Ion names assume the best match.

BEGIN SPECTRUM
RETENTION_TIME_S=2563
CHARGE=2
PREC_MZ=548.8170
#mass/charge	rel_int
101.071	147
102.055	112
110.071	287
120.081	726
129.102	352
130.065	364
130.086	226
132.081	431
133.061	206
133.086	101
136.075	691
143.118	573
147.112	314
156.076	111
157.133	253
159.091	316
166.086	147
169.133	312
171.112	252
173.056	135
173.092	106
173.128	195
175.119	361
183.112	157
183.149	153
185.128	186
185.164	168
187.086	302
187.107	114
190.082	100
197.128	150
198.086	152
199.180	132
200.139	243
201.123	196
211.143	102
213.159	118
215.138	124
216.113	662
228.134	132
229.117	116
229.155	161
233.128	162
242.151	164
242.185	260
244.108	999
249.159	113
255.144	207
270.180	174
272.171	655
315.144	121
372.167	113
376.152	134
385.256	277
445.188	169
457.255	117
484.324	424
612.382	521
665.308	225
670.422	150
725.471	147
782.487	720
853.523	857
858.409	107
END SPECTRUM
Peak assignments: {"immonium Q": 101.071, "immonium W": 159.091, "y1": 175.119, "a2": 216.113, "int(AGL)": 242.151, "b2": 244.108, "y2-NH3": 255.144, "y2": 272.171, "b3": 315.144, "b4": 372.167, "y3": 385.256, "y4": 484.324, "y5": 612.382, "y6": 725.471, "y7": 782.487, "y8": 853.523}
Rank 1: GWAGLQVIPR
Probability: 99%
Modifications: none | Formula: C51H81N15O12 | Matched intensity: 39% | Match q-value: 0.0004 | Observed mass: 1095.619 Da

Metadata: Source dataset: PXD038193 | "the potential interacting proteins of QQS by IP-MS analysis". The sample was sourced from Arabidopsis thaliana. Sample conditions: material: anthers; time: flower stage 12-15; genotype: wild type; extract: anti-FLAG immunoprecipitation. The sample was digested using trypsin. Precursors were fragmented using HCD; instrument: LTQ.